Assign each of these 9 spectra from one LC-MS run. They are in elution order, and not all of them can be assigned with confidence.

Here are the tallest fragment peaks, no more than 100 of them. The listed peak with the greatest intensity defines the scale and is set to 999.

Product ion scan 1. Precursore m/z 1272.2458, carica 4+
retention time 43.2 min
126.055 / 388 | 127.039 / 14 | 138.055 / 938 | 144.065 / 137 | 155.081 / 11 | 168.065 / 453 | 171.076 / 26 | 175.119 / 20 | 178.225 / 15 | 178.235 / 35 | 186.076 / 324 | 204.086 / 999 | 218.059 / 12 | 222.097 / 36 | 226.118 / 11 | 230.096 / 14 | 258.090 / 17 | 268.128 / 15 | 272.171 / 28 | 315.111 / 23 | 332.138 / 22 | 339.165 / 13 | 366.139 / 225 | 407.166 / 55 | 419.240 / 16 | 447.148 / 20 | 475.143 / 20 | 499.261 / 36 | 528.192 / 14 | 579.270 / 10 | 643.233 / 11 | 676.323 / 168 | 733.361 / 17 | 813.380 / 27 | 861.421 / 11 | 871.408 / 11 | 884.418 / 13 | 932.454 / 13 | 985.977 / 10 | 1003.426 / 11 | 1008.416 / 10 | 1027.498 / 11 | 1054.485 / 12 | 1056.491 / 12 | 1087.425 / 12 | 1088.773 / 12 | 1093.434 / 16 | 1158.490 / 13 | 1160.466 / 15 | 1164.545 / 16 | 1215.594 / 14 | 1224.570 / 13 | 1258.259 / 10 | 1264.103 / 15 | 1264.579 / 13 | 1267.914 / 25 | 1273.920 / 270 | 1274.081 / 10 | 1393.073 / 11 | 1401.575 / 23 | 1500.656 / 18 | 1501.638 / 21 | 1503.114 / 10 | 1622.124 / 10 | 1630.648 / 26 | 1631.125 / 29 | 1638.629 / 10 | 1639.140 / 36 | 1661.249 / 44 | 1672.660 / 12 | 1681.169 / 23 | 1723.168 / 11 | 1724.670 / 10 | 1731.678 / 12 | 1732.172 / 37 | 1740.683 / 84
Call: no confident match

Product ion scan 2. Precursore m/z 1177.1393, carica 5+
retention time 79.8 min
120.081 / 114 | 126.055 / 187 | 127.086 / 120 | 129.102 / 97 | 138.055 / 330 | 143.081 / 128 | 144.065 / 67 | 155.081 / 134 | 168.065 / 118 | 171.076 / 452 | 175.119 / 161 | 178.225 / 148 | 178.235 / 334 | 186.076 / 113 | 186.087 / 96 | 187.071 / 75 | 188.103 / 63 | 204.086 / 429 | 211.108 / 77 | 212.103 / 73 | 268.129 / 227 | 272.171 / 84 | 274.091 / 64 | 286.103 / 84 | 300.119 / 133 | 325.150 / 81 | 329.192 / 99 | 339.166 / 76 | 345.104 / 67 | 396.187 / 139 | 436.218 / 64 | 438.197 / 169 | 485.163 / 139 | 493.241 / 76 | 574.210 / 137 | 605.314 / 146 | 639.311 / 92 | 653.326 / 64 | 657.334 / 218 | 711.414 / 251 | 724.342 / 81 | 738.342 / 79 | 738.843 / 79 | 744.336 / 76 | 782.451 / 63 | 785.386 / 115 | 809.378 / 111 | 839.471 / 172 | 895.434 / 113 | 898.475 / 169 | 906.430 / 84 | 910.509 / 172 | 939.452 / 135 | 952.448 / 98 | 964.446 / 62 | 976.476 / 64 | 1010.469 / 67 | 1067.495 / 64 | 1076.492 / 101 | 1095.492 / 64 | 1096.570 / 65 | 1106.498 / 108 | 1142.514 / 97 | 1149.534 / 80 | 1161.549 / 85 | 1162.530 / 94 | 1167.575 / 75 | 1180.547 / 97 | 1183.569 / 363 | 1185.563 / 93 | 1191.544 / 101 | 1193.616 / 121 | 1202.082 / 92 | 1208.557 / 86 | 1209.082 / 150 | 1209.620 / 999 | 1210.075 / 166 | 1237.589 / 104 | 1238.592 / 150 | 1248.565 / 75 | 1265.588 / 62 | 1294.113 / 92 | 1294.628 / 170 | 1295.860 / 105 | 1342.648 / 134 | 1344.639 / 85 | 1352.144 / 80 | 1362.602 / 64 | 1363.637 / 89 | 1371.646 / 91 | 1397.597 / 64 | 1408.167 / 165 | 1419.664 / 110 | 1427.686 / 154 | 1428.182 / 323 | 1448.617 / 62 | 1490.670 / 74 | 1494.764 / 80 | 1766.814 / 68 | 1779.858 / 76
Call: unknown

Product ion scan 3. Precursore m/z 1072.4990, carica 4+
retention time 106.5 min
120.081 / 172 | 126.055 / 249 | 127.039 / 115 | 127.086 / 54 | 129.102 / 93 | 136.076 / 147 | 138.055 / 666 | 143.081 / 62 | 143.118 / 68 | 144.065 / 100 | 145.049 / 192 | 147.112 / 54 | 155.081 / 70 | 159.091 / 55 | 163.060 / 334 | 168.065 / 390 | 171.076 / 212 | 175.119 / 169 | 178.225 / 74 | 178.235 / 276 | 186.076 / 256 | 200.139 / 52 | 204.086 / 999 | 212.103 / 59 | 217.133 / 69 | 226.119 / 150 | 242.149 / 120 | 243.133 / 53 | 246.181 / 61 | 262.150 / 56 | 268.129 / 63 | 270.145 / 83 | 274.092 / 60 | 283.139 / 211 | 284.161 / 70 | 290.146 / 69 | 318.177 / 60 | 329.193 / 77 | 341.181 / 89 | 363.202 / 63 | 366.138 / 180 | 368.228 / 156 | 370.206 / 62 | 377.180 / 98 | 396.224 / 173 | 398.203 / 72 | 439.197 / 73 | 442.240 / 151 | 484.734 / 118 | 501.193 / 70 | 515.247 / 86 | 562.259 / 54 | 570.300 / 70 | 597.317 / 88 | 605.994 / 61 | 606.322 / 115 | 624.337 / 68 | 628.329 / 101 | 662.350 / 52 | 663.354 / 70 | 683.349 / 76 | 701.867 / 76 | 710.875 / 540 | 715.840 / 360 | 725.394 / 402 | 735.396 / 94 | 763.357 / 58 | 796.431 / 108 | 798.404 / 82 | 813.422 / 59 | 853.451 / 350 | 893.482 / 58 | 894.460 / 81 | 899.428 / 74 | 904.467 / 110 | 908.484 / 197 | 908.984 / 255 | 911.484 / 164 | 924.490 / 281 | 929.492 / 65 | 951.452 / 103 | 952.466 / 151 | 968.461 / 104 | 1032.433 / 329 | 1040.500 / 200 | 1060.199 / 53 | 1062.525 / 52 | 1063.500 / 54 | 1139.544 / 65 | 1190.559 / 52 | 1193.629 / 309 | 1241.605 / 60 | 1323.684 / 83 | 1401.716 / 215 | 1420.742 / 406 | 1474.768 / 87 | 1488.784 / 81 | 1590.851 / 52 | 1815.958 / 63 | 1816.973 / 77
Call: unassigned

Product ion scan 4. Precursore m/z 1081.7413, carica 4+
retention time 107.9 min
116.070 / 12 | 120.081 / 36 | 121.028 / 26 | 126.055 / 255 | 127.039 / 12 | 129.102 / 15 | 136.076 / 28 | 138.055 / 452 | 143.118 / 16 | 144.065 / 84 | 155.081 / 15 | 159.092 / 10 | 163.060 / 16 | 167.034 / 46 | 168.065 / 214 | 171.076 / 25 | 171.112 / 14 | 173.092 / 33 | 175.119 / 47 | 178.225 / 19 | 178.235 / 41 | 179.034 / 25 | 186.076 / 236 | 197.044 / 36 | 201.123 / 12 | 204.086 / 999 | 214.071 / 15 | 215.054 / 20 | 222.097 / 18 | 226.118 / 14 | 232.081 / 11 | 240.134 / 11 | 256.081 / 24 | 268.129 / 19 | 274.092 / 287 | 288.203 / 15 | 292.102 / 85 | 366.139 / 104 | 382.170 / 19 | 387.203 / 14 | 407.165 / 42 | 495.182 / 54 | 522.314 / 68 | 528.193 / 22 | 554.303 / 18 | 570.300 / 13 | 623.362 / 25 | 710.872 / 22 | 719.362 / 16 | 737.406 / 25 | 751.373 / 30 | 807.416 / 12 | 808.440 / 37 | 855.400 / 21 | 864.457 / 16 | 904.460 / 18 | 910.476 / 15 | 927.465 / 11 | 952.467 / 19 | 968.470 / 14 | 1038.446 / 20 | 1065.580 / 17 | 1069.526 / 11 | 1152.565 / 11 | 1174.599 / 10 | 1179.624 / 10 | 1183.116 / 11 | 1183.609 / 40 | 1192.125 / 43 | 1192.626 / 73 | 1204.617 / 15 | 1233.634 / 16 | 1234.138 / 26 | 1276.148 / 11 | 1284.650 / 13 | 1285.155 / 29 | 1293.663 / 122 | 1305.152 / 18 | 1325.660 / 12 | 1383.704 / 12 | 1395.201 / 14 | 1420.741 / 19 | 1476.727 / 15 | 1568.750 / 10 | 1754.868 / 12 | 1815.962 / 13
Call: LGLSFNSISAVDN[Glycan:HexNAc5Hex3Fuc1NeuAc1]GSLANTPHLR as its M+2 isotope, highly likely
Elemental formula: C178H289N37O86
Protein match: Decorin (DCN, P07585)
Taxon: Homo sapiens
Marked peaks: 175.119 y1, 288.203 y2, 522.314 y4, 623.362 y5, 737.406 y6, 808.440 y7, 1065.580 y10, 1179.624 y11, 171.112 b2, 1204.617 b12, 143.118 a2, 138.055 oxonium HexNAc fragment, 144.065 oxonium HexNAc fragment, 168.065 oxonium HexNAc-2H2O, 186.076 oxonium HexNAc-H2O, 204.086 oxonium HexNAc, 274.092 oxonium NeuAc-H2O, 292.102 oxonium NeuAc, 366.139 oxonium HexHexNAc, 528.193 oxonium Hex2HexNAc, 1192.125 Y0^2, 1293.663 Y1^2, 1395.201 Y2^2, 201.123 int(LS), 120.081 immonium F, 1192.626 Y0^2 isotope

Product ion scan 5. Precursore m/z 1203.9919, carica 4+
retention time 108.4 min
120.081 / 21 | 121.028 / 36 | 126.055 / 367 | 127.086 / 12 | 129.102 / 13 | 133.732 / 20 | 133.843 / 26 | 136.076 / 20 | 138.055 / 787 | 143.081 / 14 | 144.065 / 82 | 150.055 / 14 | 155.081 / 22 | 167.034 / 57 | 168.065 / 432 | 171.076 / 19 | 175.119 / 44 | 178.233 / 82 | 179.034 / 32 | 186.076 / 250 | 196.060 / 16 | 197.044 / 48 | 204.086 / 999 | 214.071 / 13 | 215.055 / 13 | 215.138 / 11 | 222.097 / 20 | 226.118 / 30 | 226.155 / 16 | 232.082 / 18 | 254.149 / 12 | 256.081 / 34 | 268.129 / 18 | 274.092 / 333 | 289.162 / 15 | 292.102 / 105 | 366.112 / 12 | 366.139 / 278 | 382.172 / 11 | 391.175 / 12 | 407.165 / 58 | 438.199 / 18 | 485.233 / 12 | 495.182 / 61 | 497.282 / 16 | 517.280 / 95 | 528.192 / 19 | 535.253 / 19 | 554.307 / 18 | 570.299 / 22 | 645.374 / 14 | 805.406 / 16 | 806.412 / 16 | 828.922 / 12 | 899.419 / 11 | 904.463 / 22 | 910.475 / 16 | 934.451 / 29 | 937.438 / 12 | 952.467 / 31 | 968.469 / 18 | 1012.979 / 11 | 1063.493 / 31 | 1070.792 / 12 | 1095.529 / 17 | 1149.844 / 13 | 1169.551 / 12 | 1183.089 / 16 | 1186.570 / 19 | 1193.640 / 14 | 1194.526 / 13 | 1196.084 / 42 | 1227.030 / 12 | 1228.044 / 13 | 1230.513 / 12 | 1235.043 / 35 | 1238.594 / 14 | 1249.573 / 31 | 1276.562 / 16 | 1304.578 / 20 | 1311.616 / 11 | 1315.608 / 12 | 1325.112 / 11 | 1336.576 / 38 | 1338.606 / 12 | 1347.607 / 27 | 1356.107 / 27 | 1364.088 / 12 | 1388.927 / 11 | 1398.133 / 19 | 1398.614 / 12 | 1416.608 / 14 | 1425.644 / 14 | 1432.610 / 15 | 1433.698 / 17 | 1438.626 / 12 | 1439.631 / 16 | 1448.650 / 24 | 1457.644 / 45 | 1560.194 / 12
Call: ELPGVC[Carbamidomethyl]NETMM[Oxidation]ALWEEC[Carbamidomethyl]KPC[Carbamidomethyl]LK plus an N-glycan near 2102 Da; its composition is open, highly likely
Marked peaks: 517.280 y4, 645.374 y5, 805.406 y6, 934.451 y7, 1063.493 y8, 1249.573 y9, 1433.698 y11, 1235.043 y20^2, 129.102 y1-H2O, 215.138 a2, 138.055 oxonium HexNAc fragment, 144.065 oxonium HexNAc fragment, 168.065 oxonium HexNAc-2H2O, 186.076 oxonium HexNAc-H2O, 204.086 oxonium HexNAc, 366.139 oxonium HexHexNAc, 528.192 oxonium Hex2HexNAc, 1356.107 Y0^2, 1457.644 Y1^2, 127.086 int(PG-CO), 155.081 int(PG), 226.155 int(KP), 254.149 int(PGV), 806.412 y6 isotope

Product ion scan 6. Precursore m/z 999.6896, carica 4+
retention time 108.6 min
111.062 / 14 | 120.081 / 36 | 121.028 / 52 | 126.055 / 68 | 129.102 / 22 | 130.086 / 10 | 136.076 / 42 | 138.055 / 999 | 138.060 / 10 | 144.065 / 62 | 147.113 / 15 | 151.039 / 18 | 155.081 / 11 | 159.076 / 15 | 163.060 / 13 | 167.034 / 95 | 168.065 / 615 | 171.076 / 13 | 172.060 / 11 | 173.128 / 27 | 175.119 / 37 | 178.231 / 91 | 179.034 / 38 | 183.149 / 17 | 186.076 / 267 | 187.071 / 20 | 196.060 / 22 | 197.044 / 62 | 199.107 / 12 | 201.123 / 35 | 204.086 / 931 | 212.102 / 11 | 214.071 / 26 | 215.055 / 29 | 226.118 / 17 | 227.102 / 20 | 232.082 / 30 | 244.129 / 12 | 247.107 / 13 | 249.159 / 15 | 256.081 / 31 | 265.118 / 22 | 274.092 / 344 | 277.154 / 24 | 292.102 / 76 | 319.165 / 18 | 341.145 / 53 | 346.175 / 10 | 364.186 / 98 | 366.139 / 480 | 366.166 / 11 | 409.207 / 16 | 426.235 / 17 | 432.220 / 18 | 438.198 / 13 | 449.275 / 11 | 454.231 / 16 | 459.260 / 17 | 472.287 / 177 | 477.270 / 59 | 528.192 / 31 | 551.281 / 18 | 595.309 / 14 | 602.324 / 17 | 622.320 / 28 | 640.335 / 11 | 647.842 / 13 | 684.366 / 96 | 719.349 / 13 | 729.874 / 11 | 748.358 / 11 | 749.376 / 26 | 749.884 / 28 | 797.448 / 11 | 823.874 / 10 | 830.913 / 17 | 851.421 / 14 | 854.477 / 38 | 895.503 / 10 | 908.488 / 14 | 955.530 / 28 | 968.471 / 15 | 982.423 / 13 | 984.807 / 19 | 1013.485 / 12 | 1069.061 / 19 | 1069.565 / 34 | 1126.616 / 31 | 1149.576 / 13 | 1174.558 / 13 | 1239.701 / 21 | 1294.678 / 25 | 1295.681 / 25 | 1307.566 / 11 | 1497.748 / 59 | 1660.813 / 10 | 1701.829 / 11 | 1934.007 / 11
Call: unknown

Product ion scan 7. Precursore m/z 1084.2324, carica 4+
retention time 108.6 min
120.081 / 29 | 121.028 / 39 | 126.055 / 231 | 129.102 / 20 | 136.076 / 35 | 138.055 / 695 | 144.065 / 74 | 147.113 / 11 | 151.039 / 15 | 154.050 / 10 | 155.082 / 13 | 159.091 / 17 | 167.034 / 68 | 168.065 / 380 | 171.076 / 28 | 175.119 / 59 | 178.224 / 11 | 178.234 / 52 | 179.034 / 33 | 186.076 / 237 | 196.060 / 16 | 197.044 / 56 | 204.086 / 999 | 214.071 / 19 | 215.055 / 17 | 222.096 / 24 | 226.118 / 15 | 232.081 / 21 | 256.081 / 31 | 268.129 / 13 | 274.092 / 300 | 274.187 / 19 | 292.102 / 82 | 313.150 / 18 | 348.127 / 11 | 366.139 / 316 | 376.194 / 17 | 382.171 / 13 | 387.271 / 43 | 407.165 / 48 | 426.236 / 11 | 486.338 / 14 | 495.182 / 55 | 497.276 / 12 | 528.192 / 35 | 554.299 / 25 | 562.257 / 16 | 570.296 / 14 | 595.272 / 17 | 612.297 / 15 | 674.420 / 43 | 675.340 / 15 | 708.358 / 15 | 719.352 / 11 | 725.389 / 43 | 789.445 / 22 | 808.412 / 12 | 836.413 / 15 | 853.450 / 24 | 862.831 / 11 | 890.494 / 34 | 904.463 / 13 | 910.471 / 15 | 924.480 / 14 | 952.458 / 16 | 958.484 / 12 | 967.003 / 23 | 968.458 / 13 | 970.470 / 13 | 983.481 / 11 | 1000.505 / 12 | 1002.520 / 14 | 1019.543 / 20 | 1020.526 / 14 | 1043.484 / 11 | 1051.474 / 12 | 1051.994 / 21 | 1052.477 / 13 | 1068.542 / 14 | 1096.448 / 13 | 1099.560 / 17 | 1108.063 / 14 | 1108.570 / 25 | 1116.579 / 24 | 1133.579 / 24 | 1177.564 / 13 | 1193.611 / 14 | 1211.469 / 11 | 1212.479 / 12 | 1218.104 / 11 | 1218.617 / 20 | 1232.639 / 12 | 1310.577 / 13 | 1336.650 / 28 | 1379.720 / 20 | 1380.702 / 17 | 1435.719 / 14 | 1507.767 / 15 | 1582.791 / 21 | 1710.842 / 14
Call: LDAPTNLQFVNETDSTVLVR, glycosylated (about 2102 Da of glycan, composition uncertain), highly likely
Marked peaks: 175.119 y1, 274.187 y2, 387.271 y3, 486.338 y4, 674.420 y6, 789.445 y7, 890.494 y8, 1019.543 y9, 1133.579 y10, 1232.639 y11, 1379.720 y12, 1507.767 y13, 967.003 y17^2, 1002.520 y18^2, 612.297 b6, 725.389 b7, 853.450 b8, 1000.505 b9, 958.484 y17-NH3^2, 595.272 b6-NH3, 708.358 b7-NH3, 836.413 b8-NH3, 983.481 b9-NH3, 138.055 oxonium HexNAc fragment, 144.065 oxonium HexNAc fragment, 168.065 oxonium HexNAc-2H2O, 186.076 oxonium HexNAc-H2O, 204.086 oxonium HexNAc, 366.139 oxonium HexHexNAc, 528.192 oxonium Hex2HexNAc, 1116.579 Y0^2, 1218.104 Y1^2, 313.150 int(PTN), 426.236 int(PTNL), 120.081 immonium F

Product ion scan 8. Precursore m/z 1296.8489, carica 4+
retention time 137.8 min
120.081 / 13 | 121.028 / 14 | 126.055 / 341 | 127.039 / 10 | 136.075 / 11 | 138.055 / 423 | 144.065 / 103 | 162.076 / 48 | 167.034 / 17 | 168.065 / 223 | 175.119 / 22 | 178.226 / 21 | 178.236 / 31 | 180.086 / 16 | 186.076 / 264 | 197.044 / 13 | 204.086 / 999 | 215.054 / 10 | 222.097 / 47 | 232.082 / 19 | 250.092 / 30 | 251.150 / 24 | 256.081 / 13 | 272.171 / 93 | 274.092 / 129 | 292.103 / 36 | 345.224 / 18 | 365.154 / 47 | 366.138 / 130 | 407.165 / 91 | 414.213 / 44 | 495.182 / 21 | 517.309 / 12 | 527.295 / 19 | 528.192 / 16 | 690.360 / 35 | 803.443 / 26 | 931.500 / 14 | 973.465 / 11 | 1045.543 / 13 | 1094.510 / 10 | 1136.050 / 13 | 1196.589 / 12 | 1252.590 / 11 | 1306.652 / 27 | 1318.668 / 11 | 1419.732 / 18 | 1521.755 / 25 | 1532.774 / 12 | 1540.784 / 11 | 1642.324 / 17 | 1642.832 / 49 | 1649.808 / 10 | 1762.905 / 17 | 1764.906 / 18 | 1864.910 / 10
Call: IHYLYLQNNFITELPVESFQNATGLR, glycosylated (about 2102 Da of glycan, composition uncertain), taking the precursor as the M+2 isotope peak, highly likely
Marked peaks: 175.119 y1, 345.224 y3, 517.309 y5, 1318.668 y12, 251.150 b2, 414.213 b3, 527.295 b4, 690.360 b5, 803.443 b6, 931.500 b7, 1045.543 b8, 1306.652 b10, 1419.732 b11, 1762.905 b14, 138.055 oxonium HexNAc fragment, 144.065 oxonium HexNAc fragment, 168.065 oxonium HexNAc-2H2O, 186.076 oxonium HexNAc-H2O, 204.086 oxonium HexNAc, 366.138 oxonium HexHexNAc, 528.192 oxonium Hex2HexNAc, 1540.784 Y0^2, 1642.324 Y1^2, 120.081 immonium F, 136.075 immonium Y, 1642.832 Y1^2 isotope

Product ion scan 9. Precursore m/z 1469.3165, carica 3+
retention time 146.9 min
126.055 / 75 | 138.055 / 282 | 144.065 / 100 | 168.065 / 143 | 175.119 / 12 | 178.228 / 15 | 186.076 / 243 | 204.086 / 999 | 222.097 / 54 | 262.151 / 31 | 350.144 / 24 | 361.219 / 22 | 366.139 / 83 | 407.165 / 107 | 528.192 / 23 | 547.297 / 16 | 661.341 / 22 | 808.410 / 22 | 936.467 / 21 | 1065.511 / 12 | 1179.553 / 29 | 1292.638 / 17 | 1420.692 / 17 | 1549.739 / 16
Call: no confident match

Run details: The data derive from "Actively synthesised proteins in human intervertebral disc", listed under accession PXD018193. The sample was sourced from Homo sapiens. The digest was prepared with trypsin. Measured on Orbitrap Fusion Lumos (HCD).